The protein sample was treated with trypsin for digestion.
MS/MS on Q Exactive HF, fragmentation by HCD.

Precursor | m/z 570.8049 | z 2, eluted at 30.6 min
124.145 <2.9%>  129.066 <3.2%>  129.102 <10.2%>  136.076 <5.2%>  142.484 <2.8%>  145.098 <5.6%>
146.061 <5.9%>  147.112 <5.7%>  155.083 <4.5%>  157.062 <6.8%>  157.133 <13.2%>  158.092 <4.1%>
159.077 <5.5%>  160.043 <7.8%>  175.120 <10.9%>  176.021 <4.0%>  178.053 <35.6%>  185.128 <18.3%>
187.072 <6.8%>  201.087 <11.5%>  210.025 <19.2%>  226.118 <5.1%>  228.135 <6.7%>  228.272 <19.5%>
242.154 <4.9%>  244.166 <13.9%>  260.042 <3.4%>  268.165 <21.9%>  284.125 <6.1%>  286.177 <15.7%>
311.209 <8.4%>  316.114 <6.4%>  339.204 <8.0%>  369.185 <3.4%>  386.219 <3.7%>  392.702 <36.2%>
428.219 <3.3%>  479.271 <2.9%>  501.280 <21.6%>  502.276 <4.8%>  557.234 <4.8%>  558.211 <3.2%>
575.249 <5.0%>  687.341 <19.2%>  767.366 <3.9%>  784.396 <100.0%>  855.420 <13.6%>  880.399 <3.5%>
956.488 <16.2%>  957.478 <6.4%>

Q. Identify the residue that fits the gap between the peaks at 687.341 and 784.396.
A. Here the gap is 97.055, a match for proline (P) with its residue mass of 97.053.

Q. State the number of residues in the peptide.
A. 11 amino acid residues.

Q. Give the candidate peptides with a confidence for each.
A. LATAPGEPTQR, probability 0.99

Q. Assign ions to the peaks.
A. {"175.12": "y1", "501.28": "y4", "687.34": "y6", "784.40": "y7", "392.70": "y7²⁺", "428.22": "y8²⁺", "956.49": "y9", "185.13": "b2", "286.18": "b3", "158.09": "y1-NH3", "386.22": "y3-H2O", "767.37": "y7-NH3", "268.17": "b3-H2O", "339.20": "b4-H2O", "157.13": "a2", "155.08": "int(PG)", "159.08": "int(GE-CO)", "187.07": "int(GE)", "226.12": "int(APG)", "284.13": "int(PGE)"}